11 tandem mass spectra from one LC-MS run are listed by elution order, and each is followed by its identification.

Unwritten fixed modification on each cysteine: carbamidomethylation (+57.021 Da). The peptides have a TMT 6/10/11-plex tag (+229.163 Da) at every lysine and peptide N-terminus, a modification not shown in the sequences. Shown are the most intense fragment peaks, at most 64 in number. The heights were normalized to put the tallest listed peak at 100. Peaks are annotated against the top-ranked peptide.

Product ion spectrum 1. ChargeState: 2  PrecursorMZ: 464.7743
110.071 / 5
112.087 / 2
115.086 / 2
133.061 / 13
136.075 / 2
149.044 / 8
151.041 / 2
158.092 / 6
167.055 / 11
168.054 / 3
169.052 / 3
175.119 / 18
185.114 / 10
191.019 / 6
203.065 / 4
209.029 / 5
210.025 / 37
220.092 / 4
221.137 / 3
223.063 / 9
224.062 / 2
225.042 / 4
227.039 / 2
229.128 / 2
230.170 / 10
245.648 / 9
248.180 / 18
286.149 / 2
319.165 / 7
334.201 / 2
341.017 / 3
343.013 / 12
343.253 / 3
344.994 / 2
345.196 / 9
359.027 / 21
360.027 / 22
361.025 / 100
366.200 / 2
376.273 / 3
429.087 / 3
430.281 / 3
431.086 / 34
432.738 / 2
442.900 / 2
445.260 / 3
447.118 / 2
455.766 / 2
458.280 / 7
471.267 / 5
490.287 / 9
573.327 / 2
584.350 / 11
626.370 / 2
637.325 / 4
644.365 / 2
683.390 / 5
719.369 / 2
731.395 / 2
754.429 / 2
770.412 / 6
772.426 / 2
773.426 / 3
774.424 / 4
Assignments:
y1 +R	175.119
y5	471.267
y6 +I	584.350
b1 +D	345.196
b2 +I	458.280
b4 +PA	626.370
b5 +G	683.390
b6 +A	754.429
y1-17	158.092
y2-17	229.128
y3-17	286.149
a2	430.281
precursor-18(2+)	455.766
R-17 immonium	112.087
tag ion	230.170
Match: DIPAGAR 90%
Mods: only the fixed ones
Error: -0.0 ppm
Cleavages seen: 5 of 6
From protein: HD family phosphohydrolase (DQK91_17935, A0A6P1ZDN7)
Taxon: Oceanidesulfovibrio marinus
Measured neutral mass: 927.534 Da

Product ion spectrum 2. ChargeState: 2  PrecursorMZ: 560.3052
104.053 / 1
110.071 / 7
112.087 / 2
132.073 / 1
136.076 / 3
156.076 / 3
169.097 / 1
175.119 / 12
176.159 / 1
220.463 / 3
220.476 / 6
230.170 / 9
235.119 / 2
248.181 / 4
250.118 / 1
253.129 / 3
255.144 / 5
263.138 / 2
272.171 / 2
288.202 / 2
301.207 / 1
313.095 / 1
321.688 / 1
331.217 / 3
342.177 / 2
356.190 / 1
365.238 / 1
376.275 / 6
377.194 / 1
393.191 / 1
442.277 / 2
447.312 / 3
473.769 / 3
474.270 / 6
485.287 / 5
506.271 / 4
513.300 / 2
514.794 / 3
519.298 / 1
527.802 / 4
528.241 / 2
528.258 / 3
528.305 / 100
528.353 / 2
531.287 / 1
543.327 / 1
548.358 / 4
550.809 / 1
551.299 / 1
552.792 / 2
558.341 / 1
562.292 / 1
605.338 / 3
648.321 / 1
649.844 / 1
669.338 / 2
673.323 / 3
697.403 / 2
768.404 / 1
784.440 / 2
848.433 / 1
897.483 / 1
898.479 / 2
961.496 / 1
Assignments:
y1 +R	175.119
y2 +P	272.171
y5 +ALS	543.327
b4	648.321
b6 +LS	848.433
y2-17	255.144
y3-17	342.177
b5-64	697.403
b6-64	784.440
a1	331.217
precursor-64(2+)	528.305
precursor-18(2+)	551.299
M immonium	104.053
R-17 immonium	112.087
tag ion	230.170
Match: EM[Oxidation]AALSPR 90%
Mods: oxidation on M2
Error: +0.1 ppm
Cleavages seen: 4 of 7
From protein: Riboflavin biosynthesis protein (DQK91_03185, A0A6M4XED9)
Taxon: Oceanidesulfovibrio marinus
Measured neutral mass: 1118.596 Da

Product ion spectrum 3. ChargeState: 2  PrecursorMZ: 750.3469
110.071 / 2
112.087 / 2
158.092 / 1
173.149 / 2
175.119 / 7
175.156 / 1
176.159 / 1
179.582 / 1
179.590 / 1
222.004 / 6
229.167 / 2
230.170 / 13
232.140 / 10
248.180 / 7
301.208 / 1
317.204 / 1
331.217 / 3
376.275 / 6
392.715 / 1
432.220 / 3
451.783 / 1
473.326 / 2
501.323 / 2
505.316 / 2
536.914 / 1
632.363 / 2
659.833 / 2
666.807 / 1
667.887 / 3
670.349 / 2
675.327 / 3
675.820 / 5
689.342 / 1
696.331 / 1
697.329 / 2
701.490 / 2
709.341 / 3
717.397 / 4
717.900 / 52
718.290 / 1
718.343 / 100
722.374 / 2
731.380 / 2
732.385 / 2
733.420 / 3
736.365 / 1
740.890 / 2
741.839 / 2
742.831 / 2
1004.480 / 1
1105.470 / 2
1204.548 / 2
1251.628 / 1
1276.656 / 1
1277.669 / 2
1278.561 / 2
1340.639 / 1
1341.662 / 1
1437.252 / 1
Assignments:
y1 +R	175.119
y2 +G	232.140
y4 +AE	432.220
b1 +T	331.217
b3 +GL	501.323
b4 +M	632.363
y1-17	158.092
y10-64	1105.470
b9-64	1204.548
a3	473.326
precursor-64(2+)	718.343
R-17 immonium	112.087
tag ion	230.170
Match: TGLMCM[Oxidation]EAEGR 85%; else TGLM[Oxidation]CMEAEGR 5%
The doubt is over which residue is modified.
Mods: oxidation on M6
Error: +0.8 ppm
Cleavages seen: 6 of 10
From protein: Thiamine-monophosphate kinase (thiL, A0ABX6NFU7)
Taxon: Oceanidesulfovibrio marinus
Measured neutral mass: 1498.679 Da

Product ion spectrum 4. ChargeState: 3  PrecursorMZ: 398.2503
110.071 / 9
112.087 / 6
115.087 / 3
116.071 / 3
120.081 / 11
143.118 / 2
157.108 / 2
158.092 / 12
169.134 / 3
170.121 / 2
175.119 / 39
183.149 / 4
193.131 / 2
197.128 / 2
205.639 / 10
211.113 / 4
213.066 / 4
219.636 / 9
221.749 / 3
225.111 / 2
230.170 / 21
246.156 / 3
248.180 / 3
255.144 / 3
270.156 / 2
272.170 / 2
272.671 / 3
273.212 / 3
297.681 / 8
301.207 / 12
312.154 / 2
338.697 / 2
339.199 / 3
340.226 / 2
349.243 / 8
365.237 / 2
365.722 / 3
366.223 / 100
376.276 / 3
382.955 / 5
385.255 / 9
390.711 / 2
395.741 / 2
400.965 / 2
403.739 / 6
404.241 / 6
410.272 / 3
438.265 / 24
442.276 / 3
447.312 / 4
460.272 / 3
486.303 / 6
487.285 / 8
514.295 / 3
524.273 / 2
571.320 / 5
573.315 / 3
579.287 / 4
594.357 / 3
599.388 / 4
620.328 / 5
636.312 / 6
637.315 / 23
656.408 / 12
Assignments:
y1 +R	175.119
y3 +PI	385.255
y3(2+)	193.131
y4 +T	486.303
y5 +L	599.388
y6 +G	656.408
b1 +A	301.207
b2 +H	438.265
b2(2+)	219.636
b4 +VG	594.357
b4(2+)	297.681
y1-18	157.108
y1-17	158.092
b6-18(2+)	395.741
a1	273.212
a2	410.272
H immonium	110.071
R-17 immonium	112.087
tag ion	230.170
Match: AHVGLTPIR 99%
Mods: only the fixed ones
Error: -0.0 ppm
Cleavages seen: 7 of 8
Measured neutral mass: 1191.729 Da

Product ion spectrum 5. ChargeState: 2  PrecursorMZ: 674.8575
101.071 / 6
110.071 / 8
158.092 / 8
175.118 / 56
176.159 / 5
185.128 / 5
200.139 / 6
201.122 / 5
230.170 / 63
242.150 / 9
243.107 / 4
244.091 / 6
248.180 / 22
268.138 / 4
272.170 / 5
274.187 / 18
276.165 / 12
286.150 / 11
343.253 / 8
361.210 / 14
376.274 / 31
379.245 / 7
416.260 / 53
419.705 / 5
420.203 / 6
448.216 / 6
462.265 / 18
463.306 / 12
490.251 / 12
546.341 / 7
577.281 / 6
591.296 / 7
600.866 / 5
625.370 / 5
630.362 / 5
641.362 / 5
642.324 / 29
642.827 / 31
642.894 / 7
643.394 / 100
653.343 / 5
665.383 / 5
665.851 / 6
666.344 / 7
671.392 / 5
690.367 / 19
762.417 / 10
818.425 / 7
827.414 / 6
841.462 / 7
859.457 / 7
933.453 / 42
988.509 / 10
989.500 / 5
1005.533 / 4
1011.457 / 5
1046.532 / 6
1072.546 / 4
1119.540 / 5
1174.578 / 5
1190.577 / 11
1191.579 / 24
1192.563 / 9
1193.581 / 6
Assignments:
y1 +R	175.118
y3 +LQ	416.260
y7	859.457
y8 +E	988.509
b1 +M	361.210
b2 +E	490.251
b3 +T	591.296
b4 +V	690.367
b5 +Q	818.425
b6 +D	933.453
b7 +L	1046.532
y1-17	158.092
y2-17	286.150
y5-17	642.324
precursor-18(2+)	665.851
precursor-17(2+)	666.344
Q immonium	101.071
tag ion	230.170
Match: METVQDLQR 99%
Mods: only the fixed ones
Error: -1.1 ppm
Cleavages seen: 8 of 8
From protein: F-type H+-transporting ATPase subunit gamma (DQK91_17070, A0A6P1ZCM6)
Taxon: Oceanidesulfovibrio marinus
Measured neutral mass: 1347.700 Da

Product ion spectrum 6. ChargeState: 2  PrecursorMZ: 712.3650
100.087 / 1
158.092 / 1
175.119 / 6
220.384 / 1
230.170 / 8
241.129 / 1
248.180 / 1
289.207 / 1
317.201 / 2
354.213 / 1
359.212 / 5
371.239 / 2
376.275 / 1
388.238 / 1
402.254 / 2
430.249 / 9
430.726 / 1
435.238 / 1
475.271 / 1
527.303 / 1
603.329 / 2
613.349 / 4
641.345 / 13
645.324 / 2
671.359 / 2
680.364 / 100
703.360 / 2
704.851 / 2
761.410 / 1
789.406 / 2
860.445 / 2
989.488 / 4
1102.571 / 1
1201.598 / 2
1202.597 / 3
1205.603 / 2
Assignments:
y1 +R	175.119
y3 +LM[Oxidation]	435.238
b1 +S	317.201
b2 +A	388.238
b3 +S	475.271
b4 +Q	603.329
b5 +W	789.406
b6 +A	860.445
b7 +E	989.488
b8 +L	1102.571
y1-17	158.092
y3-64	371.239
a1	289.207
a5	761.410
precursor-64(2+)	680.364
precursor-18(2+)	703.360
tag ion	230.170
Match: SASQWAELM[Oxidation]R 90%
Mods: oxidation on M9
Error: +1.8 ppm
Cleavages seen: 9 of 9
From protein: NADH-quinone oxidoreductase (nuoG, A0ABX6NFY8)
Taxon: Oceanidesulfovibrio marinus
Measured neutral mass: 1422.715 Da

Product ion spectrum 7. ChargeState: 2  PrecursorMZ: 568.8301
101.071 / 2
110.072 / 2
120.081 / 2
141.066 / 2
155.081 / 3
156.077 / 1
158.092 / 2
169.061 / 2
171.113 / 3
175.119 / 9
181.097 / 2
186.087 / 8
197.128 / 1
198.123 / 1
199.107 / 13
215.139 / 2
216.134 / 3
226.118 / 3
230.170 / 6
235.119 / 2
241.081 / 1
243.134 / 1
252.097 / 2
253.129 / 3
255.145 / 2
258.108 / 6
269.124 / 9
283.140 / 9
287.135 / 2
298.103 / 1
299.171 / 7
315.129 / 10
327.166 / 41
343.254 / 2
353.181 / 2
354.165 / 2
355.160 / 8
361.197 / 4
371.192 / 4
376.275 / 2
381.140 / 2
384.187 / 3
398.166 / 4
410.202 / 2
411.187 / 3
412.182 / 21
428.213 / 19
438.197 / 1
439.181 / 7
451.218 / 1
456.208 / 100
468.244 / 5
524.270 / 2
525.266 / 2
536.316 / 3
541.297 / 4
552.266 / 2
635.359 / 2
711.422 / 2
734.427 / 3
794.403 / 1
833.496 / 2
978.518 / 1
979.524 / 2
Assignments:
y1 +R	175.119
y6	794.403
b1 +L	343.254
b3 +YE	635.359
b4 +V	734.427
b5 +V	833.496
y1-17	158.092
y2-17	287.135
tag ion	230.170
Match: LYEVVER 90%
Mods: only the fixed ones
Error: +1.4 ppm
Cleavages seen: 5 of 6
From protein: DUF2764 family protein (DQK91_13515, A0A6P1ZGP5)
Taxon: Oceanidesulfovibrio marinus
Measured neutral mass: 1135.646 Da

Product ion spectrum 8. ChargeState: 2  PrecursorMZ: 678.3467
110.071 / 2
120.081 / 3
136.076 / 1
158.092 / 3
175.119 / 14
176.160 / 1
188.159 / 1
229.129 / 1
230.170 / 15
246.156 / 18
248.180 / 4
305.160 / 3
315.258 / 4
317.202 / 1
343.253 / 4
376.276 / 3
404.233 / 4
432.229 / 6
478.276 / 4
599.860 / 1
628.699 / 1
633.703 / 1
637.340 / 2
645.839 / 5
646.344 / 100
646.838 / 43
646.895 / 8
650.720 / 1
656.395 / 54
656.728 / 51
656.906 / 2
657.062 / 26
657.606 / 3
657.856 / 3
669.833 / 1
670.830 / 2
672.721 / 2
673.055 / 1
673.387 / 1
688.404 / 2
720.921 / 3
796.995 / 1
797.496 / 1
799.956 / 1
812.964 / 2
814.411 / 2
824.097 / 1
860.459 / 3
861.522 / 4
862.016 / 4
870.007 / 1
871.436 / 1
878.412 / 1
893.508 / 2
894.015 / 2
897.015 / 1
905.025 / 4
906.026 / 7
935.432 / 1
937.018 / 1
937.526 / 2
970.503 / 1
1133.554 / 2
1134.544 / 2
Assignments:
y1 +R	175.119
y4 +GVF	478.276
b1 +S	317.202
b2 +D	432.229
b6	878.412
b7 +G	935.432
y1-17	158.092
y2-17	305.160
y8-64	860.459
b6-64	814.411
b7-64	871.436
b8-64	970.503
a2	404.233
precursor-64(2+)	646.344
precursor-17(2+)	669.833
F immonium	120.081
tag ion	230.170
Match: SDM[Oxidation]GLEGVFR 90%
Mods: oxidation on M3
Error: +2.5 ppm
Cleavages seen: 5 of 9
From protein: DNA-directed RNA polymerase subunit beta (rpoB, A0ABX6NLD5)
Taxon: Oceanidesulfovibrio marinus
Measured neutral mass: 1354.679 Da

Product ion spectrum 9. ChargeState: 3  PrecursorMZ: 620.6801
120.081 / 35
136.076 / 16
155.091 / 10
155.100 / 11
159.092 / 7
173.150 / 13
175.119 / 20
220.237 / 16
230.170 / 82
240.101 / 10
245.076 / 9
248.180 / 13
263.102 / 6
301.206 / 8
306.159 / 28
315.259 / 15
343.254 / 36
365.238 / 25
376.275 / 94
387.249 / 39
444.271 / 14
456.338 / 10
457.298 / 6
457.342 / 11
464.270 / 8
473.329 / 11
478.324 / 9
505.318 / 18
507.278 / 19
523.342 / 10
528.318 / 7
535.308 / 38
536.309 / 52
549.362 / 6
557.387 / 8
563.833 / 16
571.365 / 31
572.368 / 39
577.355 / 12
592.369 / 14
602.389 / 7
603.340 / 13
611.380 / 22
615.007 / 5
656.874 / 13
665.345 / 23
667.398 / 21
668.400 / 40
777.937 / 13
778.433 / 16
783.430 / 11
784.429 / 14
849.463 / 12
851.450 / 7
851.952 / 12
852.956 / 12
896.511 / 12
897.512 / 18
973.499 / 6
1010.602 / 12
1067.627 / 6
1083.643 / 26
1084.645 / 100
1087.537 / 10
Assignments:
y1 +R	175.119
y2 +M	306.159
y8	973.499
y9 +N	1087.537
b1 +A	301.206
b3(2+) +KD	387.249
b4(2+) +N	444.271
b6(2+) +PA	528.318
b7(2+) +A	563.833
b8(2+) +W	656.874
b10(2+) +LE	777.937
precursor-17(3+)	615.007
W immonium	159.092
tag ion	230.170
b10(2+) iso1	778.433
Match: AKDNPAAWLEMR 90%
Mods: only the fixed ones
Error: +3.0 ppm
Cleavages seen: 8 of 11
Measured neutral mass: 1859.018 Da

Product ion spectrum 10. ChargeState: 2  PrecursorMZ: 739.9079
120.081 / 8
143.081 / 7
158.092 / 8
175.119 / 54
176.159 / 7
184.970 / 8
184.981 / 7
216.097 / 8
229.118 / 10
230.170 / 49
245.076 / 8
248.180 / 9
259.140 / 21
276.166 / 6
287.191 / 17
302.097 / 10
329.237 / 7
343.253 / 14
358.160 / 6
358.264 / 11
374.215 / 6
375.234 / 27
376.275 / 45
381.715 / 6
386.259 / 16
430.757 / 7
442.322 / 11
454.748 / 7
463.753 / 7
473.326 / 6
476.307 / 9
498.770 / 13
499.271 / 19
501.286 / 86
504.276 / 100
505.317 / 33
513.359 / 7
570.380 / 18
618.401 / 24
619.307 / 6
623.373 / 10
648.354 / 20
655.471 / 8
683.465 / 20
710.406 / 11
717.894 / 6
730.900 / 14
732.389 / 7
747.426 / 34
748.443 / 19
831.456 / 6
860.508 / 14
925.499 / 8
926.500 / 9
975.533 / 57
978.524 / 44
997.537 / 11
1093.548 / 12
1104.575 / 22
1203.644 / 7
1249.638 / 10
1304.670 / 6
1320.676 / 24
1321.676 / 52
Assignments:
y1 +R	175.119
y2 +T	276.166
y3 +V	375.234
y4 +E	504.276
y5 +D	619.307
y6 +L	732.389
y7 +V	831.456
y8 +F	978.524
y9 +D	1093.548
b1 +G	287.191
b2 +V	386.259
b3 +D	501.286
b4 +F	648.354
b5 +V	747.426
b6 +L	860.508
b7 +D	975.533
b8 +E	1104.575
b9 +V	1203.644
y1-17	158.092
y2-17	259.140
a2	358.264
precursor-18(2+)	730.900
internal LD	229.118
internal DE	245.076
internal LDE	358.160
F immonium	120.081
tag ion	230.170
Match: GVDFVLDEVTR 99%
Mods: only the fixed ones
Error: +2.2 ppm
Cleavages seen: 10 of 10
From protein: NAD(P)/FAD-dependent oxidoreductase (DQK91_13315, A0A6P1ZG25)
Taxon: Oceanidesulfovibrio marinus
Measured neutral mass: 1477.801 Da
Looks chimeric with: VFFSSQAAADDVELEK (3+, m/z 738.73): y1 376.275, b2 476.307, y2 505.317, y3 618.401, b3 623.373, b4 710.406, b6 925.499

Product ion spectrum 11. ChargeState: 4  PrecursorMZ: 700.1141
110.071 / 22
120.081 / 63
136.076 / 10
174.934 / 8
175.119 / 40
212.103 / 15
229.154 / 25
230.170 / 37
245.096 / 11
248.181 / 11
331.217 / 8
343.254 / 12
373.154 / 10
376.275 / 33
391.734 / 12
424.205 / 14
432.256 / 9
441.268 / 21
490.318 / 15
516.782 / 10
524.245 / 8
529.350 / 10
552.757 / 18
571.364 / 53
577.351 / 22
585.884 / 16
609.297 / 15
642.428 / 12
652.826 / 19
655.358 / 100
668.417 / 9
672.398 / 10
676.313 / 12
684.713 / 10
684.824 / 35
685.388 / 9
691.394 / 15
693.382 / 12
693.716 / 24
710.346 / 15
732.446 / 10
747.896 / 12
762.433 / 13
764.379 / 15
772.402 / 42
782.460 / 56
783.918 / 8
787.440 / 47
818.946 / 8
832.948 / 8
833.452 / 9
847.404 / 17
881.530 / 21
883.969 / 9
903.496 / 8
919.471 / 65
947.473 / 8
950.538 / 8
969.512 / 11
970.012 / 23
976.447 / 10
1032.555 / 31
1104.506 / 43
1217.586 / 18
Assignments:
y1 +K	376.275
y2 +N	490.318
y3 +S	577.351
y4 +N	691.394
y5 +A	762.433
y10(2+)	684.824
b6	772.402
b7 +F	919.471
b8 +I	1032.555
y10-64(2+)	652.826
y10-17(2+)	676.313
internal PM[Oxidation]Q	373.154
F immonium	120.081
tag ion	230.170
Match: GEIEGGFIIGLNPM[Oxidation]QSM[Oxidation]ANSNK 90%
Mods: oxidation on M14 and oxidation on M17
Error: +2.9 ppm
Cleavages seen: 9 of 21
From protein: Formate dehydrogenase-N subunit alpha (fdnG, A0ABX6NIA5)
Taxon: Oceanidesulfovibrio marinus
Measured neutral mass: 2796.427 Da

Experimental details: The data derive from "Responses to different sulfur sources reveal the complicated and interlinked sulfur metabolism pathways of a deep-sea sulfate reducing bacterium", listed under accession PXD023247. Sample organism: Oceanidesulfovibrio marinus. The sample was digested using trypsin. Instrument used: Q Exactive Plus. Fragmentation used: HCD.